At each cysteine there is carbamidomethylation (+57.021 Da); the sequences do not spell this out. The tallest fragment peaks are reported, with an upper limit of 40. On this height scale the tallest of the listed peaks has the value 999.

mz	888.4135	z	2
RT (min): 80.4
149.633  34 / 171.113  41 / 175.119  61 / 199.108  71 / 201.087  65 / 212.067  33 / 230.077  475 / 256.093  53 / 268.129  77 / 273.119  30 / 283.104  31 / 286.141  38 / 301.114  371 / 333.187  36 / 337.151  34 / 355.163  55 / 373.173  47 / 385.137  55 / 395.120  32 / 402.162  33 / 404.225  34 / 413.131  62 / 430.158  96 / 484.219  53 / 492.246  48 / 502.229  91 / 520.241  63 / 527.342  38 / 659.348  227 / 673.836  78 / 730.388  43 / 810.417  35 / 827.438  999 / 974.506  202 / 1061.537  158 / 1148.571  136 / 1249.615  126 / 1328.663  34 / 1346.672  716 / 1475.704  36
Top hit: DNAEPTSSFPAPSAATGR [99%]
Modified residues: none
Elemental formula: C74H114N22O29
Calculated mass: 1774.8122 Da
Matched intensity: 90%
Taxon: Leishmania tarentolae
Order not fixed by the main ion series: D1-N2, P12-A14, T16-G17
Annotation:
171.113 → PT-28 internal
175.119 → y1
199.108 → PT internal
201.087 → AE internal
212.067 → b2-18
230.077 → b2
268.129 → PTS-18 internal
273.119 → a3
283.104 → b3-18
286.141 → PTS internal
301.114 → b3
333.187 → y3
373.173 → PTSS internal
402.162 → a4
404.225 → y4
413.131 → b4-17
430.158 → b4
520.241 → PTSSF internal
659.348 → y7
673.836 → y14^2
730.388 → y8
810.417 → y9-17
827.438 → y9
974.506 → y10
1061.537 → y11
1148.571 → y12
1249.615 → y13
1328.663 → y14-18
1346.672 → y14
1475.704 → y15

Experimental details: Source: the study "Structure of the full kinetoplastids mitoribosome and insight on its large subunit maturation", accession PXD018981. The study's record names Leishmania tarentolae and Trypanosoma cruzi cruzi. The protein sample was treated with trypsin for digestion. Run on Q Exactive, fragmented with HCD.